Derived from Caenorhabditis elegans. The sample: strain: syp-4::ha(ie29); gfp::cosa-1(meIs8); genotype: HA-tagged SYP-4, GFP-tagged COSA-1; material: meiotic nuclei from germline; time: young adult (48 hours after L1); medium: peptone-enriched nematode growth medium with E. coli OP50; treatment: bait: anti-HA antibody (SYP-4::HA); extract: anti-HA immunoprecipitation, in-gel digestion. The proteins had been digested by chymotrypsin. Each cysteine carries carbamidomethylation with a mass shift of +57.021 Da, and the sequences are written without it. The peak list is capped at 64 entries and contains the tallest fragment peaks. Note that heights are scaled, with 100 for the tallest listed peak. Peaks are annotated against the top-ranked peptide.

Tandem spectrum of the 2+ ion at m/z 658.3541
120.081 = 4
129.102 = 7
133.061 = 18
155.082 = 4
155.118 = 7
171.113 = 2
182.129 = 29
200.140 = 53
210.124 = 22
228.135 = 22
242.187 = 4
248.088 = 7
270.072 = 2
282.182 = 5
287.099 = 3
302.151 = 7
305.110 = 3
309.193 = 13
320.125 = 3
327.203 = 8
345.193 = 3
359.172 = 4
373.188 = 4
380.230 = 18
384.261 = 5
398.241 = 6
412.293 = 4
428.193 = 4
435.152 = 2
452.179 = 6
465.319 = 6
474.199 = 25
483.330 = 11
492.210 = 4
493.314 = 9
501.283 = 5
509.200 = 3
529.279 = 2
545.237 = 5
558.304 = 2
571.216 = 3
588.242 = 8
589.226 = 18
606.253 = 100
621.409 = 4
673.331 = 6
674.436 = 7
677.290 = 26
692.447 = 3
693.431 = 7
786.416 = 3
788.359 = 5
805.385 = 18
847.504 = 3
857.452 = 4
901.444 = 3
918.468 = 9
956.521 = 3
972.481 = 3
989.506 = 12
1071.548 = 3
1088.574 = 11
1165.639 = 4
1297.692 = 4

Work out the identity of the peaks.
120.081 -> immonium F, 133.061 -> y1, 155.082 -> internal-PG, 171.113 -> internal-VA, 200.140 -> a2, 210.124 -> b2-H2O, 228.135 -> b2, 242.187 -> internal-IK, 248.088 -> y2, 287.099 -> y3-H2O, 302.151 -> internal-PGF, 305.110 -> y3, 309.193 -> b3-H2O, 320.125 -> internal-FGD, 327.203 -> b3, 359.172 -> internal-PGFG, 373.188 -> internal-APGF, 380.230 -> b4-H2O, 384.261 -> internal-AIKA, 398.241 -> b4, 412.293 -> internal-VAIK, 435.152 -> y4-NH3, 452.179 -> y4, 474.199 -> internal-PGFGD, 493.314 -> b5-H2O, 509.200 -> y5, 588.242 -> y6-H2O, 589.226 -> y6-NH3, 606.253 -> y6, 621.409 -> b6-H2O, 677.290 -> y7, 692.447 -> b7-H2O, 693.431 -> b7-NH3, 788.359 -> y8-NH3, 805.385 -> y8, 847.504 -> b9-NH3, 901.444 -> y9-NH3, 918.468 -> y9, 972.481 -> y10-NH3, 989.506 -> y10, 1071.548 -> y11-NH3, 1088.574 -> y11, 1165.639 -> b12-H2O

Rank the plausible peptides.
  QVVAIKAPGFGDN [99%]

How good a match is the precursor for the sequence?
Calculated m/z 658.3539 implies an error of +0.3 ppm.

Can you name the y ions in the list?
y1, y2, y3, y4, y5, y6, y7, y8, y9, y10 and y11.

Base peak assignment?
Peak m/z 606.253 -> y6: the last 6 residues (PGFGDN), charge 1+.

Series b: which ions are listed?
b2, b3 and b4.